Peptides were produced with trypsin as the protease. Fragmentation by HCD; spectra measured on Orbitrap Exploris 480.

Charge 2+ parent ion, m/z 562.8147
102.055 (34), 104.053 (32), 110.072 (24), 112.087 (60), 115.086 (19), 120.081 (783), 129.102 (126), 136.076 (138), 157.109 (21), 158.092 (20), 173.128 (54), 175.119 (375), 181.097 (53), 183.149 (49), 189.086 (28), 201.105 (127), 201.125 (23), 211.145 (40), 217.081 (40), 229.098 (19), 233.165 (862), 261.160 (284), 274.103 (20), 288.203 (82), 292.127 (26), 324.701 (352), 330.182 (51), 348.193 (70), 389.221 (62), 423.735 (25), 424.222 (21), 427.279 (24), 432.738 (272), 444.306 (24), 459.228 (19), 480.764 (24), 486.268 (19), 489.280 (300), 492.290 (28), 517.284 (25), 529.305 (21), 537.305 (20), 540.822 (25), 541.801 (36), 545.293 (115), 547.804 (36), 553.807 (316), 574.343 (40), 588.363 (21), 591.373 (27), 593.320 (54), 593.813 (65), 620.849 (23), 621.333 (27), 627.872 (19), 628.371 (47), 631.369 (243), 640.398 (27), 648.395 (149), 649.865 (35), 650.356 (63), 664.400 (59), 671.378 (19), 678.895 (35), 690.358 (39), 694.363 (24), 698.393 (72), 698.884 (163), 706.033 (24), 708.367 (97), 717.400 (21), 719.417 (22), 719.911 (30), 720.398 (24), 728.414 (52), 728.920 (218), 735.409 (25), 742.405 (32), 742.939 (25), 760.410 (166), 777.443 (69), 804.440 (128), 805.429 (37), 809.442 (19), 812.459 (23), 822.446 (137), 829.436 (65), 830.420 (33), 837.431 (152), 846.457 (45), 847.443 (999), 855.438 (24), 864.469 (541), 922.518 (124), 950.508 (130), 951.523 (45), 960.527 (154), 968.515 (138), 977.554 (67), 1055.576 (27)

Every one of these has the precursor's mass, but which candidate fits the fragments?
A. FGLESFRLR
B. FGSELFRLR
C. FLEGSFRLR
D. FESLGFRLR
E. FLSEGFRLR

E, that is, FLSEGFRLR.

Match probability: 0.99
Fragment annotation:
Imm-E: 102.055
Imm-R-NH3: 112.087
Imm-F: 120.081
y1-H2O+: 157.109
y1-NH3+: 158.092
LS-CO internal: 173.128
y1+: 175.119
SE-CO internal: 189.086
LS internal: 201.125
SE internal: 217.081
a2+: 233.165
b2+: 261.160
SEG internal: 274.103
y2+: 288.203
y5++: 324.701
b3-H2O+: 330.182
b3+: 348.193
y6++: 389.221
y7-H2O++: 423.735
y7-NH3++: 424.222
y3-NH3+: 427.279
y7++: 432.738
y3+: 444.306
b4-H2O+: 459.228
y8-NH3++: 480.764
y8++: 489.280
prec-H2O++: 553.807
y4-NH3+: 574.343
y4+: 591.373
y5-NH3+: 631.369
y5+: 648.395
y6-NH3+: 760.410
y6+: 777.443
b7+: 837.431
y7-H2O+: 846.457
y7-NH3+: 847.443
y7+: 864.469
a8+: 922.518
b8+: 950.508
y8-NH3+: 960.527
y8+: 977.554